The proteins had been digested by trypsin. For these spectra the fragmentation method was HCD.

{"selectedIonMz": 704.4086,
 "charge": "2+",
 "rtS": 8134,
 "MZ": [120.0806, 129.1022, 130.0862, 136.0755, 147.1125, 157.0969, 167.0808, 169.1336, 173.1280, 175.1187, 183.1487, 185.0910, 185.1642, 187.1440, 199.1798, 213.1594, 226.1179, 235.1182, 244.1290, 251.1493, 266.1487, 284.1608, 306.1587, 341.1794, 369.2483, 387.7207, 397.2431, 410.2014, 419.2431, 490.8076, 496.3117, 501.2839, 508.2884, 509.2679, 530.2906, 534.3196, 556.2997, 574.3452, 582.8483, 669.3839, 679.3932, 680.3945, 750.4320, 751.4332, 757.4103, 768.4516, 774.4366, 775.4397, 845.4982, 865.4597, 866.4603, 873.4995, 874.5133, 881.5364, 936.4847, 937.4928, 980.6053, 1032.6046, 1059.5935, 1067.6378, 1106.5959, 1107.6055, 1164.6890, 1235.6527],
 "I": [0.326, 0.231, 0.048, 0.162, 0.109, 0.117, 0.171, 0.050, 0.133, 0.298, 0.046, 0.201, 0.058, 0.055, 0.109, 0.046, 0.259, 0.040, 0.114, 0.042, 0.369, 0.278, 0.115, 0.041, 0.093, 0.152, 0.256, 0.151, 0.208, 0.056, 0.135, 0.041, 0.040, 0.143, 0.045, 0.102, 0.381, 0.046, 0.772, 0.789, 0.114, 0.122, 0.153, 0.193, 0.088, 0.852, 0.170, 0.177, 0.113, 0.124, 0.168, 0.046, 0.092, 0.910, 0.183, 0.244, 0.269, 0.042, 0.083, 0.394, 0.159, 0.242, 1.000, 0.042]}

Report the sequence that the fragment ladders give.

Taking the precursor at m/z 704.4086 with its charge of 2+, we get a neutral mass of 1406.803 Da.

y ladder, read from the C-terminal end, beginning with water plus a proton (19.018):
y1 175.1187: +156.1009 = R
y2 306.1587: +131.0400 = M
y3 419.2431: +113.0844 = L/I
y4 556.2997: +137.0566 = H
y5 669.3839: +113.0842 = L/I
y6 768.4516: +99.0677 = V
y7 881.5364: +113.0848 = L/I
y8 980.6053: +99.0689 = V
y9 1067.6378: +87.0325 = S
y10 1164.6890: +97.0512 = P
From the last y ion to the whole peptide (MH+): 243.12 = possibly D + K, or R + S

b series from the N-terminal end, starting value H+ (1.007):
b2 244.1290: +243.1217 = possibly D + K, or R + S
b3 341.1794: +97.0504 = P

Reading, N- to C-terminus: <243.1217>PSVLVLHLMR (unresolved stretches are given as masses). L stands for leucine or isoleucine, which have the same mass.

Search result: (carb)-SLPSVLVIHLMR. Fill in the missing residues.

243.1217 Da is (carb)-SL, whose residues add up to 243.122.
The peptide's calculated mass is 1406.807 Da.

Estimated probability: 0.99
Fragment annotation: 157.0969: internal PS-CO, 167.0808: internal PS-H2O, 175.1187: y(1), 185.0910: internal PS, 185.1642: internal VL-CO, 213.1594: internal VL, 226.1179: b(2)-H2O, 244.1290: b(2), 251.1493: internal IH, 266.1487: internal PSV-H2O, 284.1608: internal PSV, 306.1587: y(2), 341.1794: b(3), 397.2431: internal LPSV, 410.2014: b(4)-H2O, 419.2431: y(3), 490.8076: y(8)^2, 496.3117: internal PSVLV, 509.2679: b(5)-H2O, 534.3196: y(9)^2, 556.2997: y(4), 582.8483: y(10)^2, 669.3839: y(5), 751.4332: y(6)-NH3, 768.4516: y(6), 881.5364: y(7), 980.6053: y(8), 1067.6378: y(9), 1164.6890: y(10)